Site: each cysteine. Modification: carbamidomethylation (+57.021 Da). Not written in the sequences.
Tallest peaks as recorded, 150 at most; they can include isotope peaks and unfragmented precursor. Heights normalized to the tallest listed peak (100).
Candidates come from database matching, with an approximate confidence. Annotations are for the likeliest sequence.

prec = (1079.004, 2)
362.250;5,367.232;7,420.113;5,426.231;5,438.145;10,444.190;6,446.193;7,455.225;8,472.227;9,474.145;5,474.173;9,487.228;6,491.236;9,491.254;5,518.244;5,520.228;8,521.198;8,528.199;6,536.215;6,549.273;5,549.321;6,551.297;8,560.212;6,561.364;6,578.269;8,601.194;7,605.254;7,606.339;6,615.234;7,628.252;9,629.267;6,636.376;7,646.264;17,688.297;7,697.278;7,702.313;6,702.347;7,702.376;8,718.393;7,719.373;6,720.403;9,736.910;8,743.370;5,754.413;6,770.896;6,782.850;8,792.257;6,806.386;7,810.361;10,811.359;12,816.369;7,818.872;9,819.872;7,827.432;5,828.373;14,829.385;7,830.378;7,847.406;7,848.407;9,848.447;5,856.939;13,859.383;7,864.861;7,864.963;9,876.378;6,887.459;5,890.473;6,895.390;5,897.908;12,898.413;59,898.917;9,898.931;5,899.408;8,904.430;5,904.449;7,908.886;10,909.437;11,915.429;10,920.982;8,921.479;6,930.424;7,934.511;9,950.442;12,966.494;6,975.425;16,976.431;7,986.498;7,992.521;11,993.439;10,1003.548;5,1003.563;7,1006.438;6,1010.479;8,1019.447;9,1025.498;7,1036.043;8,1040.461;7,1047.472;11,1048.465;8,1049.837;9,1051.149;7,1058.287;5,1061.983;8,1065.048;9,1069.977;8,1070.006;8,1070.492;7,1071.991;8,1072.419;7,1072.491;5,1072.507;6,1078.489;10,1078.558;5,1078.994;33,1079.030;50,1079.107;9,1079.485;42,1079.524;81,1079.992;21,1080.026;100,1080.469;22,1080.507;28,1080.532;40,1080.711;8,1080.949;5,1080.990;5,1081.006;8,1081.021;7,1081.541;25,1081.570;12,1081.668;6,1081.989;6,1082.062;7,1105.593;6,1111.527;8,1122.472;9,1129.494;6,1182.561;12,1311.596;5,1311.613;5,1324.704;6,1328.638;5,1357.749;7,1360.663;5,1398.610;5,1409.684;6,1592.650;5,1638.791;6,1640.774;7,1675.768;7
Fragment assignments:
- 491.236: y4
- 847.406: y7
- 1010.479: y8
- 1111.527: y9
- 1182.561: y10
- 1311.596: y11
- 646.264: b6
- 975.425: b9
- 830.378: y7-NH3
- 993.439: y8-NH3
- 628.252: b6-H2O
- 828.373: b8-H2O
- 1129.494: b11-H2O
- 1069.977: precursor-H2O++
- 1070.492: precursor-NH3++
- 1078.994: precursor++
- 976.431: b9 M+1
Suggested sequence: ESTEAQSLEATYENLEQSK (strong, 90%)
Modifications: none | Molecular formula: C89H141N23O39 | Matched intensity: 12% | Protein match: MIA SH3 domain ER export factor 2 (Mia2, H3BKH2) | Organism: Mus musculus

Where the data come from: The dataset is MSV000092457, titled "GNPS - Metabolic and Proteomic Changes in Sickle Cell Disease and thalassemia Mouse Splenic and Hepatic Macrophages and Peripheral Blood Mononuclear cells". The sample was prepared from Mus musculus. Sample details: material: spleen macrophages; health: beta-thalassemia; genotype: Hbbth3/+ (heterozygous beta1/beta2 globin deletion). Protein cleavage by trypsin. Run on timsTOF Pro 2.